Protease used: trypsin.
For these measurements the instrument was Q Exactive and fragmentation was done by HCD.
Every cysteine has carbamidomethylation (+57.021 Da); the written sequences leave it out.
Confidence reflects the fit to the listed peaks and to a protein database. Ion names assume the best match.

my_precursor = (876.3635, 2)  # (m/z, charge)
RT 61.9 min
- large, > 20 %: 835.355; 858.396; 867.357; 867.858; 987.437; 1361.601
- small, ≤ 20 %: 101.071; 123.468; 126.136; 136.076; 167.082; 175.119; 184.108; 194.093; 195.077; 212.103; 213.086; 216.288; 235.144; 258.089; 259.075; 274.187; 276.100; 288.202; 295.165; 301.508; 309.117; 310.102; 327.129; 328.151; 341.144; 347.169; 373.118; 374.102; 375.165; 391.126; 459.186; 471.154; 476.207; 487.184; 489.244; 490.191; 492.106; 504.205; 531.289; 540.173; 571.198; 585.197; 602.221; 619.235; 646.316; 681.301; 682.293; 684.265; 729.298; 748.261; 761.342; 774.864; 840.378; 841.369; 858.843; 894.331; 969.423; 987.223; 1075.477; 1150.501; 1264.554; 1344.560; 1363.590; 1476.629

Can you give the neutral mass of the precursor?
The neutral mass is 1750.712 Da, from (m/z − 1.00728) × 2.

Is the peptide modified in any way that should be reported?
Yes. The peptide carries the following: oxidation on M2.

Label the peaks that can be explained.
{"101.071": "a(1)", "136.076": "imm Y", "175.119": "y(1)", "212.103": "b(2)-CH4SO", "213.086": "internal DP", "258.089": "b(2)-H2O", "259.075": "b(2)-NH3", "276.100": "b(2)", "288.202": "y(2)", "327.129": "b(3)-CH4SO", "373.118": "b(3)-H2O", "374.102": "b(3)-NH3", "375.165": "internal PNY", "391.126": "b(3)", "471.154": "b(4)-NH3", "490.191": "internal DPNY", "504.205": "internal PNYE", "531.289": "y(4)", "571.198": "internal PDDNE", "585.197": "b(5)-NH3", "602.221": "b(5)", "646.316": "y(5)", "681.301": "y(11)++", "748.261": "b(6)-NH3", "761.342": "y(6)", "840.378": "y(7)-H2O", "841.369": "y(7)-NH3", "858.396": "y(7)", "867.357": "precursor-H2O++", "867.858": "precursor-NH3++", "894.331": "b(7)", "969.423": "y(8)-H2O", "987.437": "y(8)", "1150.501": "y(9)", "1264.554": "y(10)", "1344.560": "y(11)-NH3", "1361.601": "y(11)", "1476.629": "y(12)"}

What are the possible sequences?
QM(+15.99)DPNYEPDDNEIR - 99%

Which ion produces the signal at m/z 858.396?
Peak m/z 858.396 -> y(7): the last 7 residues (PDDNEIR), charge 1+.